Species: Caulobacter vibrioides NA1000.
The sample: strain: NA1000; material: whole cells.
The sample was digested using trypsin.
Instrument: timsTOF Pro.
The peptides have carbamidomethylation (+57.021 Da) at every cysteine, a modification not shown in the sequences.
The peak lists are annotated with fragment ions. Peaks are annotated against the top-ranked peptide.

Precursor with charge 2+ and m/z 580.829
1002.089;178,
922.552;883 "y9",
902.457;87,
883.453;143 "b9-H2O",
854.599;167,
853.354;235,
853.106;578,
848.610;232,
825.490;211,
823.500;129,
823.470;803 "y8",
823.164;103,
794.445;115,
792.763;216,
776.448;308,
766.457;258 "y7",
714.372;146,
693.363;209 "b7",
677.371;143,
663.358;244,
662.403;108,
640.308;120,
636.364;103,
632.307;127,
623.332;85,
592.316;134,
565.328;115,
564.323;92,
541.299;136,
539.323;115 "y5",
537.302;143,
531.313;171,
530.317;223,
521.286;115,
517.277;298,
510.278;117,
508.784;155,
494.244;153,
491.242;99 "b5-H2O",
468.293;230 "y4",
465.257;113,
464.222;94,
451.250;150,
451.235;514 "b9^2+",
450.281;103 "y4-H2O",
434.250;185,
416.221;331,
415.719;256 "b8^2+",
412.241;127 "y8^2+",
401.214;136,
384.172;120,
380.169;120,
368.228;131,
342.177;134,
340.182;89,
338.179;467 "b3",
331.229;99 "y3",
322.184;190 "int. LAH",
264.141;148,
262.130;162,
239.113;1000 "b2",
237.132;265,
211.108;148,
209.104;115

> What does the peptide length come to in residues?
Number of residues: 11.

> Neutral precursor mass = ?
That works out to 1159.643 Da: (m/z − 1.00728) × 2.

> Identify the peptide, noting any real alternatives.
THVGNLAHALK, probability 99%

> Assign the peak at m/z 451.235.
The identity of the m/z 451.235 peak is b9^2+: the first 9 residues (THVGNLAHA), charge 2+.

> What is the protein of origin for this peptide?
histidine kinase (CCNA_02853, A0A0H3CAV5), residues 255 to 265.

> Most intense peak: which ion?
The ion observed at m/z 239.113 is b2. It represents the first 2 residues (TH), charge 1+.